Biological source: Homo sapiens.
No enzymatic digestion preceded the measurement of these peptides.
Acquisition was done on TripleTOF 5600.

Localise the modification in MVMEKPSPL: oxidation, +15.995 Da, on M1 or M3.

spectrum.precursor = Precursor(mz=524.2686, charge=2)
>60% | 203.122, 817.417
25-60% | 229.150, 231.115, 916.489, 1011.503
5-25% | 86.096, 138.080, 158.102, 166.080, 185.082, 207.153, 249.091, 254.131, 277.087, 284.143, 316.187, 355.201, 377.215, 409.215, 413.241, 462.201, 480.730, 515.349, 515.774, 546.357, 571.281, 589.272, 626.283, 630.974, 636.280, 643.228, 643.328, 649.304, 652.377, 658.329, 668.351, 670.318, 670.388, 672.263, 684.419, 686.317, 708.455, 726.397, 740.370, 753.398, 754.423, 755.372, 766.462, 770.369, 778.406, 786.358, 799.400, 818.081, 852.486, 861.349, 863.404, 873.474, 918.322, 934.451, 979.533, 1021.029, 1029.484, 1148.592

The assignment to M3 agrees with b2+ at 231.115, y7+ at 817.417 and y8+ at 916.489, while the assignment to M1 does not. It sits on M3: MVM[Oxidation]EKPSPL.

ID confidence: very strong, 98%
Peaks accounted for:
- 316.187: y3+
- 413.241: y4+
- 670.388: y6+
- 817.417: y7+
- 409.215: y7++
- 916.489: y8+
- 231.115: b2+
- 652.377: y6-H2O+
- 799.400: y7-H2O+
- 377.215: y7-CH4SO++
- 852.486: y8-CH4SO+
- 668.351: b6-CH4SO+
- 203.122: a2+
- 355.201: int. EKP
- 86.096: immonium L/I